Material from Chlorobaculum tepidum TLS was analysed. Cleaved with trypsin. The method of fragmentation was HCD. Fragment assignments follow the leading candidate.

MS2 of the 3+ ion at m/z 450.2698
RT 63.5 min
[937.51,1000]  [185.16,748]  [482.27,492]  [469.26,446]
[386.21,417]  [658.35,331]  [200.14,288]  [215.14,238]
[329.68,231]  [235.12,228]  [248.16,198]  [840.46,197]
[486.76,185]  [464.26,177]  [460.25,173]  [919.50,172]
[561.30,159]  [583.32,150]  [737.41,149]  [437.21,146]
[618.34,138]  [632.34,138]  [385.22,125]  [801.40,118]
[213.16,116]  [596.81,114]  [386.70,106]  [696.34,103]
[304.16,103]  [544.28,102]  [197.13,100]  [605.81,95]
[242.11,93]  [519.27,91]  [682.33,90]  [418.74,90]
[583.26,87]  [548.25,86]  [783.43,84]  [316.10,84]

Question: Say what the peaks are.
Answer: 248.16 y2, 385.22 y3, 482.27 y4, 583.32 y5, 783.43 y7, 840.46 y8, 937.51 y9, 469.26 y9++, 213.16 b2, 464.26 y4-H2O, 919.50 y9-H2O, 460.25 y9-H2O++, 185.16 a2, 197.13 int(IT-H2O), 200.14 int(AK), 215.14 int(IT), 235.12 int(PH), 242.11 int(PGS), 437.21 int(TPHT)

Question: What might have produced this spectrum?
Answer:
- VIAKPGSITPHTK [99%]

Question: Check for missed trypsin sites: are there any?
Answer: No missed cleavages.

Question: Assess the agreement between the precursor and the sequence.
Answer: That is an error of +0.1 ppm, since the calculated m/z is 450.2698.